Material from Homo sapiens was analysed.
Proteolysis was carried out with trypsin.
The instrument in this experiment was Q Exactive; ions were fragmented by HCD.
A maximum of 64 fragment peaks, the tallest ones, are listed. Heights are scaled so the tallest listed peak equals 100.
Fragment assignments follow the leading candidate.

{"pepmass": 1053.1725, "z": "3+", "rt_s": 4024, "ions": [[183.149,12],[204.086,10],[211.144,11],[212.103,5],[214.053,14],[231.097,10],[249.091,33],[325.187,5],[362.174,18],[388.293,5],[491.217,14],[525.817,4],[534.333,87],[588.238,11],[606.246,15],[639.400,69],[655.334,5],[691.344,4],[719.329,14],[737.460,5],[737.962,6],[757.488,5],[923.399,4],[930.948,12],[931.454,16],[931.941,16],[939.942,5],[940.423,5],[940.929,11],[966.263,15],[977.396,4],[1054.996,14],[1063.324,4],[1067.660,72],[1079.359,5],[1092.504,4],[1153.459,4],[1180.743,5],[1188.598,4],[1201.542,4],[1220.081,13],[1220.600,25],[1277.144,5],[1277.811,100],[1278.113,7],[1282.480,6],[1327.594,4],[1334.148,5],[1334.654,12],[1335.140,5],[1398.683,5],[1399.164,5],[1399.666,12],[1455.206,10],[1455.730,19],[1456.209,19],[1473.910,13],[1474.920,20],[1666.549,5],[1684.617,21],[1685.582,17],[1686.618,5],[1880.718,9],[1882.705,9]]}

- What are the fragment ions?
  * 1277.811 = y12
* 534.333 = y10 2+
* 1067.660 = y10
* 639.400 = y12 2+
* 249.091 = b2
* 1474.920 = y14 isotope
* 362.174 = b3
* 606.246 = b5
* 491.217 = b4
* 719.329 = b6
* 1473.910 = y14
* 1220.081 = y23 2+
* 1334.654 = y25 2+ isotope
* 183.149 = int. PL-CO
* 211.144 = int. PL
* 588.238 = b5-H2O
* 1455.206 = y27 2+
* 1880.718 = b17
* 1282.480 = b11
* 737.962 = y14 2+ isotope
* 388.293 = y3
* 325.187 = int. LPN
* 1334.148 = y25 2+
* 757.488 = y7
* 212.103 = int. PN
* 1398.683 = y26 2+
* 737.460 = y14 2+
* 1180.743 = y11
* 655.334 = b6-CH4SO
* 923.399 = b8
* 525.817 = y10-NH3 2+

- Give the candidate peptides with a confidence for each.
  TM[Oxidation]LEDLGM[Oxidation]DDEGDDDPVPLPNVNAAILKK 0.99

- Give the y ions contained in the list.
  y3, y7, y10, y11, y12, y14, y23, y25, y26 and y27.